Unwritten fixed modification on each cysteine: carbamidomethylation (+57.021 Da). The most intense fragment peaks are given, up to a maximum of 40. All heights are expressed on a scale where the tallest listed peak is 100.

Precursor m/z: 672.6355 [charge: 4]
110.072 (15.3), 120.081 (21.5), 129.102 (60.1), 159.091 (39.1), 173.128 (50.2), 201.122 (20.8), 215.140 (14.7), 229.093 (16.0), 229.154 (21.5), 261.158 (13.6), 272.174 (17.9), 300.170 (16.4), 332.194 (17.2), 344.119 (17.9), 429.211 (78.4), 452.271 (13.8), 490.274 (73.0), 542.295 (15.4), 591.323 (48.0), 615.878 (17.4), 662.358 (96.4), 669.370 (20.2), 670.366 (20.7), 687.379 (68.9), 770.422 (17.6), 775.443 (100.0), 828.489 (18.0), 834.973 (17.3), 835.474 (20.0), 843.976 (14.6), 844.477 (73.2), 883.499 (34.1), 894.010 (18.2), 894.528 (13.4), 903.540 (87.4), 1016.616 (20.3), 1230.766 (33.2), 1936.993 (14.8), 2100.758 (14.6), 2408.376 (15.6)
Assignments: y4 = 490.27, y5 = 591.32, y6 = 662.36, y7 = 775.44, y8 = 903.54, y8^2+ = 452.27, y9 = 1016.62, y11 = 1230.77, y11^2+ = 615.88, y15^2+ = 844.48, y16^2+ = 894.01, b6 = 687.38, y15-18^2+ = 835.47, b6-18 = 669.37, b6-17 = 670.37, b8-18 = 883.50, SI-28 internal = 173.13, SI internal = 201.12, LT internal = 215.14, Imm-F = 120.08
Ranked matches:
  NPKFSILTVN[Deamidated]NDITLLKLATPARF - 30%
  NPKFSILTVNN[Deamidated]DITLLKLATPARF - 30%
  NPKFSILTVNNDITLLKLATPARF via the M+1 peak - 25%
Observed mass: 2686.513 Da

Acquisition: The material is from Homo sapiens. Fragmentation was carried out by HCD.